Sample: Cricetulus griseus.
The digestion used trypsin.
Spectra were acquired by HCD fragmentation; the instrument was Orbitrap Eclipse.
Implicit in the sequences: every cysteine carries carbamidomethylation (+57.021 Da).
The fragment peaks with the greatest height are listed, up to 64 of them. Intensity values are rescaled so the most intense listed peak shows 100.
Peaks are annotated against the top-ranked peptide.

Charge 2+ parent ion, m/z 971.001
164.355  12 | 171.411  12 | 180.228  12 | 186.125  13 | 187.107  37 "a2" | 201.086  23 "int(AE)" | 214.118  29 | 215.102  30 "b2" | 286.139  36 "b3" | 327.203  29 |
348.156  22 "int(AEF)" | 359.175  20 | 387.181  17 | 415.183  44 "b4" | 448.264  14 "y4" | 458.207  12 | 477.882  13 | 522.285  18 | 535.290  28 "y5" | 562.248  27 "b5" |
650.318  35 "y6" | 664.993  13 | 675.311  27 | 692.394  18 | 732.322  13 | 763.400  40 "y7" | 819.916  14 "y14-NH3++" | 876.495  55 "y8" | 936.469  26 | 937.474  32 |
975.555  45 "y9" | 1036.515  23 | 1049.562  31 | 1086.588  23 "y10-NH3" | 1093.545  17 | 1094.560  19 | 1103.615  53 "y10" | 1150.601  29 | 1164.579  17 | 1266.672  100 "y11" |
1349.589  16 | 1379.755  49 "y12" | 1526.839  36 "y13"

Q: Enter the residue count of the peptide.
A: Residues: 17.

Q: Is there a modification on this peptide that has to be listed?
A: None.

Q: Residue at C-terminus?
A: Lysine, K.

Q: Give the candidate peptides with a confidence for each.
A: DVAEFLYQVLIDSMGLK (confidence 99%)
Likely interfering peptide: NVLIFDLGGGTFDVSILTIEDGIFEVK/3 at m/z 971.19, with b2 214.118, b3 327.203, y6 692.394, y8 936.469, y10 1150.601